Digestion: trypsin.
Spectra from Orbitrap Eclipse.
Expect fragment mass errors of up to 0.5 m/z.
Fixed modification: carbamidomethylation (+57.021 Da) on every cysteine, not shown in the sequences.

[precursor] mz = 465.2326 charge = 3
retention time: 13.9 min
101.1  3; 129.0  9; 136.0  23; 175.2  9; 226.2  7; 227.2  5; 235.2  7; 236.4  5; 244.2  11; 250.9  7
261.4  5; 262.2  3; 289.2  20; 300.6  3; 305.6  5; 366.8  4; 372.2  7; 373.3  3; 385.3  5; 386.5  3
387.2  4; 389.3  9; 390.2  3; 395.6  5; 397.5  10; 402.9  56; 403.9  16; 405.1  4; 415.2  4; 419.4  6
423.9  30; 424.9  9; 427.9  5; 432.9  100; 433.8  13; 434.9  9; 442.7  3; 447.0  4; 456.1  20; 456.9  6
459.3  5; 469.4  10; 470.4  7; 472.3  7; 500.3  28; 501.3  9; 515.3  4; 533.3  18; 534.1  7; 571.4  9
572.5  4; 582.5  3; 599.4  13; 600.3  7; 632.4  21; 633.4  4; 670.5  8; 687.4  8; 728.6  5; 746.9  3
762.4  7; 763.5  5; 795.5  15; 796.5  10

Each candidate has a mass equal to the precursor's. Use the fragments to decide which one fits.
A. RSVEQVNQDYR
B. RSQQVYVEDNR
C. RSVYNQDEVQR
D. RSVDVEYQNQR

Answer: B

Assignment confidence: 99%
Peak identities: 175.2 is y1 | 289.2 is y2 | 533.3 is y4 | 632.4 is y5 | 795.5 is y6 | 244.2 is b2 | 372.2 is b3 | 500.3 is b4 | 599.4 is b5 | 762.4 is b6 | 387.2 is y3-NH3 | 515.3 is y4-H2O | 389.3 is y6-H2O 2+ | 226.2 is b2-H2O | 136.0 is immonium Y | 501.3 is b4 isotope | 534.1 is y4 isotope | 600.3 is b5 isotope | 633.4 is y5 isotope